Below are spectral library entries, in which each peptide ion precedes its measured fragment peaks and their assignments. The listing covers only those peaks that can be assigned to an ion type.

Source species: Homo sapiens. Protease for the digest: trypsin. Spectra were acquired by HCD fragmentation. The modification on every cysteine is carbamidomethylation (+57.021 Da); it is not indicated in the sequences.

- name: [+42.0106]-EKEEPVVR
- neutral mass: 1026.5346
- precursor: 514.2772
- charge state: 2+
#m/z (Th);I(rel);Ion
144.066;84;a1
172.061;50;b1
175.120;215;y1
259.094;20;internal EE
274.188;18;y2
282.146;27;b2-18
300.155;42;b2
369.178;42;internal KEE-18
387.191;31;internal KEE
411.190;165;b3-18
420.236;192;y7-17^2
428.750;651;y7^2
429.198;147;b3
470.310;739;y4
505.270;147;precursor-18^2
558.242;95;b4
581.342;27;y5-18
599.353;521;y5
710.388;45;y6-18
728.396;999;y6
856.484;174;y7
Match confidence: very strong

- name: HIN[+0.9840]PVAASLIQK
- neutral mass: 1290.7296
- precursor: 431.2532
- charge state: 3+
#m/z (Th);I(rel);Ion
110.072;538;imm(H)
115.087;82;internal AA-28
129.103;151;y1-18
130.087;45;y1-17
143.082;77;internal AA
147.113;87;y1
159.077;38;internal AS
173.129;89;internal SL-28
201.124;87;internal SL
212.104;73;internal AAS-18
223.156;151;a2
230.115;80;internal AAS
242.151;127;internal IQ
251.151;254;b2
257.162;186;y2-18
258.145;299;y2-17
275.172;330;y2
314.210;49;internal SLI
317.173;43;b6^2
343.199;171;internal AASL
348.167;338;b3-18
366.177;688;b3
385.247;50;internal ASLI
388.257;366;y3
445.220;46;b4-18
463.232;926;b4
501.341;189;y4
534.307;88;a5
562.301;569;b5
588.374;592;y5
605.340;43;a6
633.338;337;b6
641.403;51;y6-18
659.411;526;y6
704.374;52;b7
712.435;90;y7-18
730.448;999;y7
773.395;62;b8-18
Match confidence: very strong